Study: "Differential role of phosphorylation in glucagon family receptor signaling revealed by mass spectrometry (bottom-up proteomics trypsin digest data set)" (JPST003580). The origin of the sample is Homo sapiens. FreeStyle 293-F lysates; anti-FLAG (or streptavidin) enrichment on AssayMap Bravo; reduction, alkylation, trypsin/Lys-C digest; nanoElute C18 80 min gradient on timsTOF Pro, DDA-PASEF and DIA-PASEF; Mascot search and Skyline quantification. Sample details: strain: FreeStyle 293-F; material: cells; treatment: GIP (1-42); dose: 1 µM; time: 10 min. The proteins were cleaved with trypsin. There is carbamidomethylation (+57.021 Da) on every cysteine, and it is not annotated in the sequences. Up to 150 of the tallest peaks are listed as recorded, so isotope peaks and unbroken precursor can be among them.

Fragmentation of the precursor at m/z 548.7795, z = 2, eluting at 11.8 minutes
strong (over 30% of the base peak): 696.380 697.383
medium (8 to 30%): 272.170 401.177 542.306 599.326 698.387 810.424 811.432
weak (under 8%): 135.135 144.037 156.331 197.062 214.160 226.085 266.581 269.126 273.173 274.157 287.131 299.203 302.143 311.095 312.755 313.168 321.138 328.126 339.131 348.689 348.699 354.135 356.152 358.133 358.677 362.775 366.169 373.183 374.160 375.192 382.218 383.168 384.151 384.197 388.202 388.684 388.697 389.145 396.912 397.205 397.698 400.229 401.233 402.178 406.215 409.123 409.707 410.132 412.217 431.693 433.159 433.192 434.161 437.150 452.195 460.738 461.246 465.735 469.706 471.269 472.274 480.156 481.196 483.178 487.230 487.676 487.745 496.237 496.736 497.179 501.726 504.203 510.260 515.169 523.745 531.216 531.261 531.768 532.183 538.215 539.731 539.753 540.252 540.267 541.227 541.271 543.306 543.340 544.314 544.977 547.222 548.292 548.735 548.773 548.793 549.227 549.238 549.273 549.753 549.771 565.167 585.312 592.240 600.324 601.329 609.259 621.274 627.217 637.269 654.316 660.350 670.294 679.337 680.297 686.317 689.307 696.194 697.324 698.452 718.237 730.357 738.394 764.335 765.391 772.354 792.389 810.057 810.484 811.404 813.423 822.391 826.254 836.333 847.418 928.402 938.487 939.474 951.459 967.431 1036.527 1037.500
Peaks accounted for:
272.170  y2
400.229  y3
471.269  y4
542.306  y5
599.326  y6
696.380  y7
348.689  y7(2+)
810.424  y8
938.487  y9
287.131  b3
401.177  b4
697.324  b8
382.218  y3-18
397.205  y8-17(2+)
269.126  b3-18
383.168  b4-18
384.151  b4-17
481.196  b5-17
538.215  b6-17
609.259  b7-17
680.297  b8-17
373.183  a4
540.267  precursor-17(2+)
273.173  y2 13C
401.233  y3 13C
402.178  b4 13C
472.274  y4 13C
543.306  y5 13C
544.314  y5 13C2
600.324  y6 13C
697.383  y7 13C
698.387  y7 13C2
811.432  y8 13C
Top hit: ASQNPGAAQPR, very strong
PTMs: none; Chemical formula: C44H73N17O16; Monoisotopic mass: 1095.5421 Da; Explained intensity: 57%; Bond coverage: 8 of 10; Protein: Melanoma-associated antigen D1 (MAGED1, Q9Y5V3); Neutral mass: 1095.544 Da; Residues whose order the peaks leave open: A1-S2, P10-R11
Apparently also in the isolation window: NM[Oxidation]M[Oxidation]AACDPR, 2+, precursor 549.21. Ions: b3 409.123, b4 480.156, y6 689.307, b7 826.254, y7 836.333